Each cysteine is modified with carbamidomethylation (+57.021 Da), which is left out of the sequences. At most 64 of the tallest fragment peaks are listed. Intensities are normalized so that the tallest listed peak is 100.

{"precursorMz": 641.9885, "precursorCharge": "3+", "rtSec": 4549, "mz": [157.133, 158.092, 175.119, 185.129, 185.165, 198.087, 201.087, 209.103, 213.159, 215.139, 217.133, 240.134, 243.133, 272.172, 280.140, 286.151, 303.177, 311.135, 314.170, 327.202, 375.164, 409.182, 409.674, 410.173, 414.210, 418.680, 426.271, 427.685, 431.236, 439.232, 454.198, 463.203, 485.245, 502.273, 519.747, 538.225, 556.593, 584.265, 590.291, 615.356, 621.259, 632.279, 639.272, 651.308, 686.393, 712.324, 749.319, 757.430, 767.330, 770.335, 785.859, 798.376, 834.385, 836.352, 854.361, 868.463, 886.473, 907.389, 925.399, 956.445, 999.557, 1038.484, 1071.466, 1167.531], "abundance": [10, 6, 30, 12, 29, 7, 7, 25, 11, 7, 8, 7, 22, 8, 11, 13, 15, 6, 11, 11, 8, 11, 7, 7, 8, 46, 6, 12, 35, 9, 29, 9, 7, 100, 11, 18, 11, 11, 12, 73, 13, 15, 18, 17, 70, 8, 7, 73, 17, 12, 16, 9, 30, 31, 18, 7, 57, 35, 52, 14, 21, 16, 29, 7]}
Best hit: AHAEETQSALEAALAQQR
How sure: 99%
Modified residues: none | Theoretical neutral mass: 1922.9446 Da | Precursor mass error: -0.5 ppm | Explained intensity: 79% | Bonds covered: 16 of 17 | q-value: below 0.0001 | Protein match: OmpA domain protein (SPO3171, Q5LNN2) | Position in protein: 347-364 | Taxon: Ruegeria pomeroyi | Residues the ladder does not order: A1-H2
Fragment matches:
m/z 157.133: int(AL-28)
m/z 158.092: y1-17
m/z 175.119: y1
m/z 185.129: int(AL)
m/z 201.087: int(AE)
m/z 209.103: b2
m/z 215.139: int(LE-28)
m/z 243.133: int(LE)
m/z 280.140: b3
m/z 286.151: y2-17
m/z 303.177: y2
m/z 311.135: b6-18(2+)
m/z 314.170: int(ALE)
m/z 327.202: int(AALA)
m/z 375.164: b7-18(2+)
m/z 409.182: b4
m/z 414.210: y3-17
m/z 418.680: b8-18(2+)
m/z 427.685: b8(2+)
m/z 431.236: y3
m/z 454.198: b9-18(2+)
m/z 463.203: b9(2+)
m/z 485.245: y4-17
m/z 502.273: y4
m/z 519.747: b10(2+)
m/z 538.225: b5
m/z 584.265: b11(2+)
m/z 615.356: y5
m/z 621.259: b6-18
m/z 639.272: b6
m/z 686.393: y6
m/z 749.319: b7-18
m/z 757.430: y7
m/z 767.330: b7
m/z 836.352: b8-18
m/z 854.361: b8
m/z 868.463: y8-18
m/z 886.473: y8
m/z 907.389: b9-18
m/z 925.399: b9
m/z 999.557: y9
m/z 1038.484: b10
m/z 1167.531: b11
Further peaks fit a co-eluting peptide: VIDGTFPDYTR (2+), giving b2 213.159, y3 439.232, y5 651.308, y6 798.376, y8 956.445, y9 1071.466

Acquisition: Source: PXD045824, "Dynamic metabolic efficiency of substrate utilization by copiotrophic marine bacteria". The study covers Alteromonas macleodii and Ruegeria pomeroyi DSS-3. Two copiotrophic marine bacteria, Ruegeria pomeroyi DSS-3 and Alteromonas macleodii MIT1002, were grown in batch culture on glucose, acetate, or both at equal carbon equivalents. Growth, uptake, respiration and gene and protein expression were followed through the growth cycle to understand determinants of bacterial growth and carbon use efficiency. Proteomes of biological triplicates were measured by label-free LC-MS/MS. Experimental condition: strain: DSS-3; material: cells; medium: glucose + acetate. The proteins had been digested by trypsin. MS used: Orbitrap Fusion.